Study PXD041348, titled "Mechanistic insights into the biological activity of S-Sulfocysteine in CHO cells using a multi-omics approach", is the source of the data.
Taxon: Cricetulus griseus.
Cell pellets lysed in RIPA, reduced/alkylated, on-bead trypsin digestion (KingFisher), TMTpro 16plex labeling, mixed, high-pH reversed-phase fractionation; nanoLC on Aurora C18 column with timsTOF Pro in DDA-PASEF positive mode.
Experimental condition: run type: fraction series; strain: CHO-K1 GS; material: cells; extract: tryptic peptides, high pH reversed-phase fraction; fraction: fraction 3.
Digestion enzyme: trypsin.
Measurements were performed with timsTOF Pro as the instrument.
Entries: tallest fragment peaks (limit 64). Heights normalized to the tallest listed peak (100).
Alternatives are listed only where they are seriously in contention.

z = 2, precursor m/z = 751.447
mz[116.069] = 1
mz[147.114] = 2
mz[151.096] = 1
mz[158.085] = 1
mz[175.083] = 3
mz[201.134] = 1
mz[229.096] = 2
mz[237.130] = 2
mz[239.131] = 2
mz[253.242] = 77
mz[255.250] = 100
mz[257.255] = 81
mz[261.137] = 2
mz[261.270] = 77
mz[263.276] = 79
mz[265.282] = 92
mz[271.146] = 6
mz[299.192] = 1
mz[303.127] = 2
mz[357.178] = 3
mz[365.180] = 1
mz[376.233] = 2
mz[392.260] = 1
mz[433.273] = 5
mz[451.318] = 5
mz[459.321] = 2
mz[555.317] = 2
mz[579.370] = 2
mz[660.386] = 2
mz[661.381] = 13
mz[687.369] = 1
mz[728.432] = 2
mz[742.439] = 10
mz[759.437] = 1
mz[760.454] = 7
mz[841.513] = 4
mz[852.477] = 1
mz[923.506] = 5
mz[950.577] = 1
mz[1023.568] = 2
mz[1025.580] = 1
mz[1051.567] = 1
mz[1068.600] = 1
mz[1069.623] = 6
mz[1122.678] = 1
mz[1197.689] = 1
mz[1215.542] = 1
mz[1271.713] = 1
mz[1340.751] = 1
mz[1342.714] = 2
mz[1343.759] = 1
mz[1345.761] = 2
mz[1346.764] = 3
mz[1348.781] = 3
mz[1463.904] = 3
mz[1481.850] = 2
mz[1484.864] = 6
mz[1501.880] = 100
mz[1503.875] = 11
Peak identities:
mz,ion
1501.880,p
661.381,b(3)
742.439,y(3)
760.454,b(4)
1069.623,y(6)
451.318,y(1)
923.506,b(5)
433.273,b(1)
841.513,y(4)
579.370,y(2)
1051.567,b(6)
Candidates, best first:
1) [TMTpro]-QLDVYQK[TMTpro] 55%
2) something unlisted 45%
Precursor neutral mass: 1500.879 Da